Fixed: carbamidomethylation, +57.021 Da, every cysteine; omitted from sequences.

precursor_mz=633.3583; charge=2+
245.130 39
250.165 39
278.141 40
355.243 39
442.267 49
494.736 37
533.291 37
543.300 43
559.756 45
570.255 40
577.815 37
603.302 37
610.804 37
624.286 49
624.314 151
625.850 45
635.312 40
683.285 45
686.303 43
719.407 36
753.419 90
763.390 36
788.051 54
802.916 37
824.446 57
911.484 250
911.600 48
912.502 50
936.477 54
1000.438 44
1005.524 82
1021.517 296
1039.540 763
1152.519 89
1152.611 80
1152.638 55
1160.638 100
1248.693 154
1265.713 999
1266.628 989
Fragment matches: 753.419 = y6; 824.446 = y7 +A; 911.484 = y8 +S; 1039.540 = y9 +Q; 1152.638 = y10 +I; 442.267 = b4; 1021.517 = y9-H2O; 1265.713 = precursor
ID: IIQSAKTGSFK[hydroxyisobutyryl] [60%]; IIQSAK[hydroxyisobutyryl]TGSFK [30%]
Positional isomers that this scan does not fully resolve.
Measured neutral mass: 1264.702 Da

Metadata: Sample: Mus musculus. The digesting enzyme was trypsin. The measurements were made on timsTOF Pro. The peak lists were processed by MaxQuant, which moves fragments of known charge to their 1+ m/z.